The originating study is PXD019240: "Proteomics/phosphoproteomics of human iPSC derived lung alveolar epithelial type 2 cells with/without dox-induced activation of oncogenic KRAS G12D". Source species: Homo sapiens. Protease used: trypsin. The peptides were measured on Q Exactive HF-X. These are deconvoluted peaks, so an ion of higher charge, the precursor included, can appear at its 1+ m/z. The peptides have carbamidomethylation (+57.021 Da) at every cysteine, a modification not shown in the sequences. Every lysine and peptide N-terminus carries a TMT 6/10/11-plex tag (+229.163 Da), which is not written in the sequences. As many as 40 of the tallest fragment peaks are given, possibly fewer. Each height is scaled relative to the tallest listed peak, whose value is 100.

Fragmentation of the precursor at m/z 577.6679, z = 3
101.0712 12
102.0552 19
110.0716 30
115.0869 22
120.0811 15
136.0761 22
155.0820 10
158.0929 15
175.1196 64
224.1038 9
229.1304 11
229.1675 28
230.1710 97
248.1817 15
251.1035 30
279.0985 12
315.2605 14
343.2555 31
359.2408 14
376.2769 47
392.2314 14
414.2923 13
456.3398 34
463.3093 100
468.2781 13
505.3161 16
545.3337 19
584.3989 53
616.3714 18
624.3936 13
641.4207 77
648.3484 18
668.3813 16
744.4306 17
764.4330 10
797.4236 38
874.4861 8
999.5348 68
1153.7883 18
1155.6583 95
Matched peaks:
101.0712	Q immonium
102.0552	E immonium
230.1710	tag ion
315.2605	a1
343.2555	b1
376.2769	y1
456.3398	b2
463.3093	y2
584.3989	b3
624.3936	b4-17
641.4207	b4
Plausible peptides: {"ILQGPCEQISK": 0.99}
Molecular formula: C70[13C]8H133N17[15N]2O22S | Mass error: +0.9 ppm | Intensity explained: 42% | Backbone bonds with an ion: 6 of 10 | Source protein: Ras association domain-containing protein 2 (RASSF2, P50749) | Residues: 246-256 | Neutral mass: 1729.982 Da